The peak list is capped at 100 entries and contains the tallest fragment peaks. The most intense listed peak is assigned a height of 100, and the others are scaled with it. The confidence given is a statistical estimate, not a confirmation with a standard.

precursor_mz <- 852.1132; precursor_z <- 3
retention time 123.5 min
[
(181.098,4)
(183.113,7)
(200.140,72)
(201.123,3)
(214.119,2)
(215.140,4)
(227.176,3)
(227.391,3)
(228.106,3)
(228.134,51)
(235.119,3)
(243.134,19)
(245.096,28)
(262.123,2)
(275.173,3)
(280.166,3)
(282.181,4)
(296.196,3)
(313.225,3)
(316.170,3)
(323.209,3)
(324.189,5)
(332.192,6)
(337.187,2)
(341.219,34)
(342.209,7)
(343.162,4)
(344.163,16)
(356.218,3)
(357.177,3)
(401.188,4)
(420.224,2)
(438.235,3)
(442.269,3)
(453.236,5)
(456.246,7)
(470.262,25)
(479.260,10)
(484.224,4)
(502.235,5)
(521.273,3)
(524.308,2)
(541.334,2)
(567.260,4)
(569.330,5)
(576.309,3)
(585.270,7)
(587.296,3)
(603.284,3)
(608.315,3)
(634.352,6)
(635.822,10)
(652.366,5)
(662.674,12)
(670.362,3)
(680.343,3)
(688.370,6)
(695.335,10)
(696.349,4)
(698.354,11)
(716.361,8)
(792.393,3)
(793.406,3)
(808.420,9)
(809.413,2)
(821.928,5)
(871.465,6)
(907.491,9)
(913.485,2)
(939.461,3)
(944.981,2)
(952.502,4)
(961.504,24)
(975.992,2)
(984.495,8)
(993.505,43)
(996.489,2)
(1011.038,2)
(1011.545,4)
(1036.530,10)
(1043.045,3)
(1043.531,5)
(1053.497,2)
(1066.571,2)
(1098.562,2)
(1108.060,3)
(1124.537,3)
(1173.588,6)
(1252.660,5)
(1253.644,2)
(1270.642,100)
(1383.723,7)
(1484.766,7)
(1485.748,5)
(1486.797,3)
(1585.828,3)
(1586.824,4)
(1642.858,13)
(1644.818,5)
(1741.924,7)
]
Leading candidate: NLIEVPM(ox)VGTTIPHEVLSEFGGAK, 99%
PTMs: oxidation on M7; Formula: C114H184N28O36S; Monoisotopic mass: 2553.3149 Da; Precursor error: +1.1 ppm; Bond coverage: 20 of 23; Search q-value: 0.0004; Taxon: Streptococcus pneumoniae; Order taken from the database: N1-L2, G22-K24
Annotated peaks: 275.17 is y3, 332.19 is y4, 479.26 is y5, 608.32 is y6, 695.34 is y7, 808.42 is y8, 907.49 is y9, 1036.53 is y10, 1173.59 is y11, 587.30 is y11^2, 1270.64 is y12, 635.82 is y12^2, 1383.72 is y13, 1484.77 is y14, 1585.83 is y15, 793.41 is y15^2, 1642.86 is y16, 821.93 is y16^2, 1741.92 is y17, 871.47 is y17^2, 944.98 is y18^2, 993.51 is y19^2, 1043.05 is y20^2, 228.13 is b2, 341.22 is b3, 470.26 is b4, 569.33 is b5, 201.12 is y2-NH3, 961.50 is y19-CH4SO^2, 984.50 is y19-H2O^2, 1011.04 is y20-CH4SO^2, 1098.56 is y21-H2O^2, 323.21 is b3-H2O, 324.19 is b3-NH3, 453.24 is b4-NH3, 200.14 is a2, 313.23 is a3, 442.27 is a4, 541.33 is a5, 215.14 is internal TI, 227.18 is internal LI, 235.12 is internal PH, 243.13 is internal IE, 245.10 is internal PM(ox), 344.16 is internal VPM(ox), 356.22 is internal LIE, 401.19 is internal PM(ox)VG, 502.24 is internal PM(ox)VGT, 603.28 is internal PM(ox)VGTT, 1011.55 is y20-CH4SO^2 M+1, 1586.82 is y15 M+1

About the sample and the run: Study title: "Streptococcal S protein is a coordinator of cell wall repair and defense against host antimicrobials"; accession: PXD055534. Sample from Streptococcus pneumoniae D39. Recorded for this sample: strain: D39; material: cell lysate; medium: C+Y medium; time: exponential phase (OD600 0.2); extract: GFP-Trap pull-down. Digestion: trypsin. Source instrument: Orbitrap Exploris 480.